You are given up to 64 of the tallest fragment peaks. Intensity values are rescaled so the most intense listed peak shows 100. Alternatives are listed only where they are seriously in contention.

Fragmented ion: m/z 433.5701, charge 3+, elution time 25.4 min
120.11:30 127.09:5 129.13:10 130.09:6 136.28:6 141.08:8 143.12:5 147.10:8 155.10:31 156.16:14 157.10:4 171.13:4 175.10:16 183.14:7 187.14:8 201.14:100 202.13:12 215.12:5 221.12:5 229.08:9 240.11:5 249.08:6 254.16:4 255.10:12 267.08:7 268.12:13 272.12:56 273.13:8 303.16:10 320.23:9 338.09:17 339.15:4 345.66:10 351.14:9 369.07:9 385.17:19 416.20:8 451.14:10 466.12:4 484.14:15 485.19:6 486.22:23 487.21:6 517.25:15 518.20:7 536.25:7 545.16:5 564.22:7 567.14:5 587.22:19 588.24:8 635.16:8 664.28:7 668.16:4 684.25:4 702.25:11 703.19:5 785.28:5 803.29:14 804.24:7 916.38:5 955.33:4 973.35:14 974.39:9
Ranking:
  DIPGLTDTTIPR	99%
Mods: none
Molecular formula: C56H95N15O20
Mass error: +0.5 ppm
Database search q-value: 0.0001
Stretches of unproven order: D1-I2
What each peak is: 175.10 -> y1 | 272.12 -> y2 | 385.17 -> y3 | 486.22 -> y4 | 587.22 -> y5 | 702.25 -> y6 | 803.29 -> y7 | 916.38 -> y8 | 973.35 -> y9 | 229.08 -> b2 | 254.16 -> y2-H2O | 255.10 -> y2-NH3 | 201.14 -> a2 | 588.24 -> y5 13C | 703.19 -> y6 13C | 804.24 -> y7 13C | 974.39 -> y9 13C

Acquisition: Species listed for the study: Drosophila melanogaster and Homo sapiens. The digest was prepared with trypsin. These spectra were measured on Orbitrap Fusion. MS2 resolution: low (0.5 m/z tolerance).